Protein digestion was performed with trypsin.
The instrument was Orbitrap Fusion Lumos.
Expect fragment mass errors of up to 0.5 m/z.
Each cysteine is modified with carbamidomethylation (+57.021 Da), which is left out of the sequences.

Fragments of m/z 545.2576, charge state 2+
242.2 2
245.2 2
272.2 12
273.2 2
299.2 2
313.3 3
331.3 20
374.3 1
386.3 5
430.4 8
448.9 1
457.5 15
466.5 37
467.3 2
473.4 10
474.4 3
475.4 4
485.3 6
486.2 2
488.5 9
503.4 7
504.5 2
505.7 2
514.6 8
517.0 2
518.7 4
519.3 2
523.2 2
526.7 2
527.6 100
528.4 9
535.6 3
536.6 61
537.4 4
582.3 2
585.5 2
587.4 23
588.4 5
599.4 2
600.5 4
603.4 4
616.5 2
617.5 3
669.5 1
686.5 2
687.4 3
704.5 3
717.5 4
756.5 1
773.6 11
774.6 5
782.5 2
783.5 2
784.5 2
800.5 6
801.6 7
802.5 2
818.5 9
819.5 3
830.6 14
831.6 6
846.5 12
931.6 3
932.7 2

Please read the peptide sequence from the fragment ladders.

Since the precursor at m/z 545.2576 has charge 2+, its neutral mass is 1088.501 Da.

In the y series, reading runs from the C-terminus and begins at water plus a proton (19.018):
y2 272.2: +253.2 = a gap that fits P + R (order open)
y3 386.3: +114.1 = N
y4 473.4: +87.1 = S
y5 587.4: +114.0 = N
y6 773.6: +186.2 = W
y7 830.6: +57.0 = G
y8 931.6: +101.0 = T
Spacing between the final y ion and MH+: 157.9 = a gap that fits A + S, or G + T (order open)

Beginning at a proton (1.007), read the b ions from the N-terminus:
b? 503.4: +502.4 = a stretch of undetermined residues
b? 617.5: +114.1 = N
b? 704.5: +87.0 = S
b? 818.5: +114.0 = N
Subtract the last b ion from the whole peptide (MH+, less water): 253.0 = a gap that fits P + R (order open)

Together the steps give [gap 157.9]TGWNSN[gap 253.2], with each open stretch written as its mass.

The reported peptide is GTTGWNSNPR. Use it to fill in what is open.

- GT: calculated 158.069, observed 157.9
- PR: calculated 253.154, observed 253.2
Whole peptide: calculated 1088.500 Da, measured 1088.501.

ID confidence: 0.99
Fragment matches: b3-18 at 242.2, y2 at 272.2, b4-18 at 299.2, y3 at 386.3, y8-18^2 at 457.5, y8^2 at 466.5, y4 at 473.4, y4 13C at 474.4, a5 at 475.4, b5-18 at 485.3, b5-18 13C at 486.2, b5 at 503.4, b5 13C at 504.5, precursor-18^2 at 536.6, y5 at 587.4, y5 13C at 588.4, b6-18 at 599.4, b6-17 at 600.5, b6 at 617.5, b7-18 at 686.5, b7-17 at 687.4, b7 at 704.5, y6 at 773.6, y6 13C at 774.6, b8-18 at 800.5, b8 at 818.5, b8 13C at 819.5, y7 at 830.6, y7 13C at 831.6, y8 at 931.6, y8 13C at 932.7